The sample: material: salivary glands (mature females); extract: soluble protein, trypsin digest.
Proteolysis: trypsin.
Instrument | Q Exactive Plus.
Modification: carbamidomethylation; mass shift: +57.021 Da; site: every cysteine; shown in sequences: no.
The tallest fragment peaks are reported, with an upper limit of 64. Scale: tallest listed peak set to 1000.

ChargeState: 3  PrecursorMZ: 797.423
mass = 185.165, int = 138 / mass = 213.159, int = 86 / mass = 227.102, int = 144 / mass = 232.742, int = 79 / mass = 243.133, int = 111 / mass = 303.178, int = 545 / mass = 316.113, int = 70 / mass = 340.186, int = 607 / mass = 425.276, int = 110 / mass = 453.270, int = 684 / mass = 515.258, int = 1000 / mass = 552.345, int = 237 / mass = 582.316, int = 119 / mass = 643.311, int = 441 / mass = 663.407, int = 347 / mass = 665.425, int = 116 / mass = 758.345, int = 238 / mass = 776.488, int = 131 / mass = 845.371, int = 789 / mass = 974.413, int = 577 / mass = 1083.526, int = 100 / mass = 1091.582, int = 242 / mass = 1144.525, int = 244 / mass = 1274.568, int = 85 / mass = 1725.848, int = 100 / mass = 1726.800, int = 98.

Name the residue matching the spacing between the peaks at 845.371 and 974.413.
Here the gap is 129.042, a match for glutamate (E) with its residue mass of 129.043.

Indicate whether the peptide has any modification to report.
No, nothing to report.

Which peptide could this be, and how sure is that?
VLPEIIPILEEGLESDQPDQR
Reliability: 98%

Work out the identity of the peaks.
515.258 -> y4; 845.371 -> y7; 453.270 -> internal LPEI; 340.186 -> internal LPE; 974.413 -> y8; 303.178 -> y2; 643.311 -> y5; 663.407 -> internal PEIIPI; 1144.525 -> y10; 758.345 -> y6; 552.345 -> b5; 227.102 -> internal PE; 185.165 -> a2; 582.316 -> internal PILEE; 665.425 -> b6; 243.133 -> internal EI; 1725.848 -> y15; 213.159 -> b2; 316.113 -> internal EEG

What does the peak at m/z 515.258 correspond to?
The annotation at m/z 515.258 is y4, which stands for the last 4 residues (PDQR), charge 1+.

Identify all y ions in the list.
y2, y4, y5, y6, y7, y8, y10 and y15.

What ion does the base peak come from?
At m/z 515.258 the ion is y4, which denotes the last 4 residues (PDQR), charge 1+.